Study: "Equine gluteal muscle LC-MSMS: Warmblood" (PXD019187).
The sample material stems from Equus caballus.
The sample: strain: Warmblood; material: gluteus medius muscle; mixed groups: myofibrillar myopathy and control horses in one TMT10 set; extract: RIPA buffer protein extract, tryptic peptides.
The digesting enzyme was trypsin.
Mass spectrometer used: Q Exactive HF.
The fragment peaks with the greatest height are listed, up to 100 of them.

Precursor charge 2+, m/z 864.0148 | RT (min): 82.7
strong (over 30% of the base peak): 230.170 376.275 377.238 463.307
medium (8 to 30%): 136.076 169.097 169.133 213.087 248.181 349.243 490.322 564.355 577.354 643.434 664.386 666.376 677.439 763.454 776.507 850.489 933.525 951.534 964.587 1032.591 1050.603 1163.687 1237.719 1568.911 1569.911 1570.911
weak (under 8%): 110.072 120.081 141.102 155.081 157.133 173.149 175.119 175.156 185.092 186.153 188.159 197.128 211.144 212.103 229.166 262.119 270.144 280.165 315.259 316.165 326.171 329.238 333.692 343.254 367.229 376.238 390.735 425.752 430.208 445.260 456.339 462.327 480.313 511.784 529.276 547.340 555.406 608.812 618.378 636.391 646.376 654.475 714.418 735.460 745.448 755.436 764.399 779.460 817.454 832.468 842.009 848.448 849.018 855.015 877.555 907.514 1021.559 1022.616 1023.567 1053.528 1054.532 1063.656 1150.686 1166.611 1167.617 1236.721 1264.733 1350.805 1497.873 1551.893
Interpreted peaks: y1 at 376.275, y2 at 463.307, y3 at 564.355, y4 at 677.439, y5 at 776.507, y6 at 877.555, y7 at 964.587, y8 at 1063.656, y9 at 1150.686, y10 at 1237.719, y11 at 1350.805, b1 at 377.238, b2 at 490.322, b3 at 577.354, b4 at 664.386, b5 at 763.454, b6 at 850.489, b7 at 951.534, b8 at 1050.603, b9 at 1163.687, b10 at 1264.733, b4-18 at 646.376, b5-18 at 745.448, b6-18 at 832.468, b7-18 at 933.525, b8-18 at 1032.591, a1 at 349.243, a2 at 462.327, a4 at 636.391, a5 at 735.460, parent-18^2 at 855.015, F immonium at 120.081, whole tag at 230.170
Hits:
1. [TMT6plex]-FLSSVSTVLTSK[TMT6plex] (confidence 0.99)
Modified residues: a TMT 6/10/11-plex tag on the N-terminus and a TMT 6/10/11-plex tag on K12; Molecular formula: C73[13C]8H137N15[15N]2O23; Matched intensity: 63%; Cleavages seen: 11 of 11; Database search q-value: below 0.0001; Order not fixed by the main ion series: none